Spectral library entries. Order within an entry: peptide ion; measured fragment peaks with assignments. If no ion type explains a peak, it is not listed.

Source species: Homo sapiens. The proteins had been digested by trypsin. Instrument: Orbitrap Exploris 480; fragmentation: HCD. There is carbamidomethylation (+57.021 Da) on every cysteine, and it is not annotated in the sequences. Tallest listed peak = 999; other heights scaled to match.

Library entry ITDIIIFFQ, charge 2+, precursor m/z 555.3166
120.08=950 [immonium F]
130.05=538 [y1-17]
147.08=999 [y1]
187.14=106 [a2]
199.18=110 [II-28 internal]
201.13=94 [DI-28 internal]
215.14=110 [b2]
227.18=171 [II internal]
229.12=96 [DI internal]
233.17=104 [IF-28 internal]
261.16=186 [IF internal]
294.15=556 [y2]
312.16=133 [b3-18]
330.17=615 [b3]
342.20=159 [DII internal]
415.26=182 [a4]
443.25=572 [b4]
Conf.: near certain